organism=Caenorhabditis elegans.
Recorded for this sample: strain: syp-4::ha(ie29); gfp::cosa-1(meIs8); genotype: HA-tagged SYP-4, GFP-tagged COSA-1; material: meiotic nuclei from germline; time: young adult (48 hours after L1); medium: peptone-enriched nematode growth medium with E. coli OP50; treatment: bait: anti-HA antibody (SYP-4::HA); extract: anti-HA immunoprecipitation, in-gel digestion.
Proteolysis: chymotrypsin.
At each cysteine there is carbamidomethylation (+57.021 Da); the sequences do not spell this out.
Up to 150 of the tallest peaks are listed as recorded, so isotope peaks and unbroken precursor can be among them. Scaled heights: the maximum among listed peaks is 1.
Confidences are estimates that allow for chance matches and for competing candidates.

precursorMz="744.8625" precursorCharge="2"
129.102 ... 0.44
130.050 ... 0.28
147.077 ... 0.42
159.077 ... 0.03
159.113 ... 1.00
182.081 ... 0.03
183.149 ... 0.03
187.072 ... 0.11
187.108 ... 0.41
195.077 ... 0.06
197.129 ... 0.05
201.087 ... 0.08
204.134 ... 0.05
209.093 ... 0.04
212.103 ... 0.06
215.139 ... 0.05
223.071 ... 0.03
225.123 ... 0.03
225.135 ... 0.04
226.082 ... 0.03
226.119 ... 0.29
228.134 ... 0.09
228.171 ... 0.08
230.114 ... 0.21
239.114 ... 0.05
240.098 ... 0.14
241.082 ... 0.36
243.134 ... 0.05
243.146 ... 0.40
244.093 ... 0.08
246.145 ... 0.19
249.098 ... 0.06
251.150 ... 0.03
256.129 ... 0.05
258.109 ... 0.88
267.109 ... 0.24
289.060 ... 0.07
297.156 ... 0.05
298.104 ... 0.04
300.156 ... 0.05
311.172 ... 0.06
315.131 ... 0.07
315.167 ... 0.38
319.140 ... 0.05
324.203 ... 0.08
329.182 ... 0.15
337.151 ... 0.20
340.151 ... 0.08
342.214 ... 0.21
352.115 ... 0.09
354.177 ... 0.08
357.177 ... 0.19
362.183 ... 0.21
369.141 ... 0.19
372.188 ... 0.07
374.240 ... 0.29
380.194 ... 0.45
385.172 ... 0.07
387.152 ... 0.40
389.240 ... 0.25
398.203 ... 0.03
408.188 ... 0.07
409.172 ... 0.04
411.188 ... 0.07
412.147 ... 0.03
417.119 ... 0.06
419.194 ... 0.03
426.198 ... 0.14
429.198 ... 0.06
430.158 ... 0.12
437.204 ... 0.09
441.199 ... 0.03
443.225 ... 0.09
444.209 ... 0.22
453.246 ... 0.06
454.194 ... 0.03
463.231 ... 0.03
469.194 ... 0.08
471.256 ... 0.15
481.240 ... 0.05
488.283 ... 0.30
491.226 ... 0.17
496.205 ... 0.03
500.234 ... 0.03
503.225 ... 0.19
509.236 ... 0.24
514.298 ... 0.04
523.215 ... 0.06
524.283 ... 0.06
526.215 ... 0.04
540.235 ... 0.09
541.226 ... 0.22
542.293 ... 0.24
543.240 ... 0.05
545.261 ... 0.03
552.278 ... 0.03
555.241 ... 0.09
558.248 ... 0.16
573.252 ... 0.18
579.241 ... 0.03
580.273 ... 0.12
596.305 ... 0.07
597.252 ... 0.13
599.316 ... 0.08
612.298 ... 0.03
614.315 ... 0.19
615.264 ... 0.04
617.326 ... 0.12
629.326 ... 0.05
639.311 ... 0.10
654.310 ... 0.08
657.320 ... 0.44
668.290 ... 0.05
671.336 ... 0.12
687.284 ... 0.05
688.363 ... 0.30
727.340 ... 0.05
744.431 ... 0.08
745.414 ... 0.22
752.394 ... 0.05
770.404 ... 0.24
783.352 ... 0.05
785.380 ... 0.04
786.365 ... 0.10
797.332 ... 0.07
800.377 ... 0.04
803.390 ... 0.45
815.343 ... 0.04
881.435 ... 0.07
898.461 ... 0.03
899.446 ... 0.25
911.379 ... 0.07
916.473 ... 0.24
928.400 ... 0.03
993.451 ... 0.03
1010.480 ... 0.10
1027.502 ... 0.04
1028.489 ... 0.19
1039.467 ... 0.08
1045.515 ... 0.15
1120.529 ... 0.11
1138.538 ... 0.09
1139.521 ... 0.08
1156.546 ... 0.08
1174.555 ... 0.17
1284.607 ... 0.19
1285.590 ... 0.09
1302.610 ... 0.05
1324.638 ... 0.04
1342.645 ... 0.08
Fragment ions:
y(1)	147.077
y(2)	246.145
y(3)	374.240
y(4)	488.283
y(5)	617.326
y(6)	688.363
y(7)	803.390
y(8)	916.473
y(9)	1045.515
y(10)	1174.555
y(11)	1302.610
b(2)	187.108
b(3)	315.167
b(4)	444.209
b(5)	573.252
b(12)	1342.645
y(1)-NH3	130.050
y(2)-H2O	228.134
y(4)-NH3	471.256
y(5)-H2O	599.316
y(6)-NH3	671.336
y(7)-H2O	785.380
y(7)-NH3	786.365
y(8)-H2O	898.461
y(8)-NH3	899.446
y(9)-H2O	1027.502
y(9)-NH3	1028.489
y(10)-H2O	1156.546
y(11)-H2O	1284.607
y(11)-NH3	1285.590
b(3)-H2O	297.156
b(4)-H2O	426.198
b(5)-H2O	555.241
b(7)-H2O	783.352
b(12)-H2O	1324.638
a(2)	159.113
a(5)	545.261
internal-IDA	300.156
internal-AEN	315.131
internal-NKV	342.214
internal-ENK-H2O	354.177
internal-VQE	357.177
internal-QEE-H2O	369.141
internal-ENK	372.188
internal-QEE	387.152
internal-EIDA	429.198
internal-DAEN	430.158
internal-AENK	443.225
internal-QEEI	500.234
ID: SVQEEIDAENKVQ - very high, 99%
Modified residues: none
Chemical formula: C61H101N17O26
Theoretical neutral mass: 1487.7104 Da
Error: +0.1 ppm
Share of listed intensity explained: 44%
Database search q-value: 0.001
Taxon: Caenorhabditis elegans
Measured neutral mass: 1487.710 Da
Peptide ends: one end was not made by the enzyme
Residues the ladder does not order: S1-V2